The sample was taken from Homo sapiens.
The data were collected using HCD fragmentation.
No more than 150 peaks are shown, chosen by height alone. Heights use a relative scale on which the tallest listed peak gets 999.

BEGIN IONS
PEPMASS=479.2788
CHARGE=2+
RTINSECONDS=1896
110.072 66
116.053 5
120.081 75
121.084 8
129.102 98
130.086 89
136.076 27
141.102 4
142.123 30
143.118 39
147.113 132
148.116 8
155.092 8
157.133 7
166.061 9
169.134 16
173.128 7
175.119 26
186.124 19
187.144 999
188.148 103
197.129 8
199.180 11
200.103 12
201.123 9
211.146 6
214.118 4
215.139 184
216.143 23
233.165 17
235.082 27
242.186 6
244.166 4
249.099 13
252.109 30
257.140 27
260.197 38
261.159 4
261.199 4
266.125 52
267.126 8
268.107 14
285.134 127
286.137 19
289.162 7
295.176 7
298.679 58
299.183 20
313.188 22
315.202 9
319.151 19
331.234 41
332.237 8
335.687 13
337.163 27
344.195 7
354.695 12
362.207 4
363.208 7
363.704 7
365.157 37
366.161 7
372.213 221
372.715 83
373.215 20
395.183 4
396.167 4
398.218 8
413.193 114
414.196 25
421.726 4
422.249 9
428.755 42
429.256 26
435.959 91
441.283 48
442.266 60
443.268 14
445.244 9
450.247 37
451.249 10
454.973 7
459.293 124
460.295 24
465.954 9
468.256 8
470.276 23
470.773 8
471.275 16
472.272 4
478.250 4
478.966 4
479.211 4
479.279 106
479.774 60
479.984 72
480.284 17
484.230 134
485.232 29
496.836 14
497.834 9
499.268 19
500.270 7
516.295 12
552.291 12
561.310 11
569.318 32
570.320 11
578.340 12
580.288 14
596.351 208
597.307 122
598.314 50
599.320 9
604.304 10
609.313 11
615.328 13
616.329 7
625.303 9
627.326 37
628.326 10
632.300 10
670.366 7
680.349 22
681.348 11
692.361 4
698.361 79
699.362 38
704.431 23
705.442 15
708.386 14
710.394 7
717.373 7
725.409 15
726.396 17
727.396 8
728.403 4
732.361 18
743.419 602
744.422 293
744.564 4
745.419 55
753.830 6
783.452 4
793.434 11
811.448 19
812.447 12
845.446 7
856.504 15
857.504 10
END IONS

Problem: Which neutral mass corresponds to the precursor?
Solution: M = (m/z − 1.00728) × 2 = 956.543 Da.

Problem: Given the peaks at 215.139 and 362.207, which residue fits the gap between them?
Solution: Taking the difference yields 147.068, in agreement with phenylalanine (F), residue mass 147.068.

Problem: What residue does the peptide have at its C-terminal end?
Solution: Lysine (K)

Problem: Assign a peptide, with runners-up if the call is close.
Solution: TIFHQALK
How sure: very high

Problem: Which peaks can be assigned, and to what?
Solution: 110.072 imm H, 120.081 imm F, 121.084 imm F iso1, 129.102 y1-H2O+, 130.086 y1-NH3+, 147.113 y1+, 148.116 y1+ iso1, 187.144 a2+, 188.148 a2+ iso1, 197.129 b2-H2O+, 200.103 int. QA, 215.139 b2+, 216.143 b2+ iso1, 233.165 int. IF-CO, 242.186 y2-H2O+, 257.140 int. FH-CO, 260.197 y2+, 261.159 int. IF, 261.199 y2+ iso1, 266.125 int. HQ, 267.126 int. HQ iso1, 285.134 int. FH, 286.137 int. FH iso1, 298.679 y5++, 299.183 y5++ iso1, 313.188 int. QAL, 331.234 y3+, 332.237 y3+ iso1, 337.163 int. HQA, 344.195 b3-H2O+, 362.207 b3+, 363.704 y6-NH3++, 372.213 y6++, 372.715 y6++ iso1, 373.215 y6++ iso2, 398.218 int. IFH, 413.193 int. FHQ, 414.196 int. FHQ iso1, 428.755 y7++, 429.256 y7++ iso1, 441.283 y4-H2O+, 442.266 y4-NH3+, 443.268 y4-NH3+ iso1, 450.247 int. HQAL, 451.249 int. HQAL iso1, 459.293 y4+, 460.295 y4+ iso1, 470.276 precursor-H2O++, 479.279 precursor++, 484.230 int. FHQA, 485.232 int. FHQA iso1, 499.268 b4+, 500.270 b4+ iso1, 596.351 y5+, 609.313 b5-H2O+, 627.326 b5+, 628.326 b5+ iso1, 670.366 a6+, 680.349 b6-H2O+, 681.348 b6-H2O+ iso1, 698.361 b6+, 699.362 b6+ iso1, 726.396 y6-NH3+, 727.396 y6-NH3+ iso1, 728.403 y6-NH3+ iso2, 743.419 y6+, 744.422 y6+ iso1, 745.419 y6+ iso2, 783.452 a7+, 793.434 b7-H2O+, 811.448 b7+, 812.447 b7+ iso1, 856.504 y7+, 857.504 y7+ iso1